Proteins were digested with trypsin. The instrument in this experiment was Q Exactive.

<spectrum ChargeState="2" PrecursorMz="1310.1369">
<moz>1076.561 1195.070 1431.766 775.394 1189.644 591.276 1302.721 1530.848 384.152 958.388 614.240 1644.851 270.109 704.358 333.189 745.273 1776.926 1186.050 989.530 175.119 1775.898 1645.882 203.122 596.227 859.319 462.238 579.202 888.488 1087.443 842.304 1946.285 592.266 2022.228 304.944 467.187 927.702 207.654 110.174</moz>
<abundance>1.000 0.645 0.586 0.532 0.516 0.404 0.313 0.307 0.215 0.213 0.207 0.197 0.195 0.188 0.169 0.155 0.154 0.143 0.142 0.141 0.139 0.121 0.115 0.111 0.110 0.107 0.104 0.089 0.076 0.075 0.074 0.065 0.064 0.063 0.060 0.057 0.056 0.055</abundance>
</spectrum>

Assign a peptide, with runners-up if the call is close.
VMPGDNTEMNVELISTIAIEEGTR, 0.99

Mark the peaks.
mz,ion
175.119,y_1
203.122,a_2
270.109,int PGD
333.189,y_3
384.152,int PGDN
462.238,y_4
591.276,y_5
614.240,int PGDNTE
704.358,y_6
775.394,y_7
888.488,y_8
989.530,y_9
1076.561,y_10
1189.644,y_11
1195.070,y_22^2+
1302.721,y_12
1431.766,y_13
1530.848,y_14
1644.851,y_15
1775.898,y_16

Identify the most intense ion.
m/z 1076.561 is assigned as y_10, that is, the last 10 residues (STIAIEEGTR), charge 1+.